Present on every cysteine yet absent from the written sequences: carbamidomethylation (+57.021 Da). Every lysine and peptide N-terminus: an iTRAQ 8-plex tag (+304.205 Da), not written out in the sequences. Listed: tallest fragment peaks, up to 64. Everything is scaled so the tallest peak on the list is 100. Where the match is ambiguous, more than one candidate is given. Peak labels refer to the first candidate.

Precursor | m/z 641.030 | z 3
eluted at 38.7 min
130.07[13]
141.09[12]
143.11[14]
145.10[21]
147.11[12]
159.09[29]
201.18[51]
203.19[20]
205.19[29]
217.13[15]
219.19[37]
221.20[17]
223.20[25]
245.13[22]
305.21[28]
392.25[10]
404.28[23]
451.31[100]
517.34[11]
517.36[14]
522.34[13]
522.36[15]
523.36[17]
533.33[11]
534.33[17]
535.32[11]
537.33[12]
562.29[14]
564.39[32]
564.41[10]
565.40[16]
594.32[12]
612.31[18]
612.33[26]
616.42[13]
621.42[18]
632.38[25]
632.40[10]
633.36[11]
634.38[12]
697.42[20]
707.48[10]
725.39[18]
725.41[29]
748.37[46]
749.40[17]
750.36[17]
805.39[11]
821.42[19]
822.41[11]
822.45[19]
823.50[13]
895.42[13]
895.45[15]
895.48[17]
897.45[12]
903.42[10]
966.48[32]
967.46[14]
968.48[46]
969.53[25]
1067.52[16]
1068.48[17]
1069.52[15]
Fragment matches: y1 +K = 451.31, y2 +A = 522.36, b1 +S = 392.25, b3 +YG = 612.33, b4 +I = 725.41, b5 +P = 822.45, b6 +F = 969.53, b3-H2O = 594.32, a4 = 697.42, whole tag = 305.21
Call: SYGIPFIETSAK [99%]
Modifications: only the fixed ones | Molecular formula: C75[13C]14H141N19[15N]2O25 | Calculated mass: 1920.0818 Da | Backbone bonds with an ion: 7 of 11 | Protein: KRAS proto-oncogene, GTPase (KRAS, A0ABI7XVG0) | Observed mass: 1920.068 Da

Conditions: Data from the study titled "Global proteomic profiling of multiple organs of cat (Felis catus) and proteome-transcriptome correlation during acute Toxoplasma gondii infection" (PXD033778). Sample source (organism): Felis catus. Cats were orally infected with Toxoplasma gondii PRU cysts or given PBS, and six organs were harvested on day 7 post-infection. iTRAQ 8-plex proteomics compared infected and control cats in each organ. Experimental condition: time: 7 days post-infection. Enzymatic digestion was performed using trypsin. The mass spectrometer was TripleTOF 5600.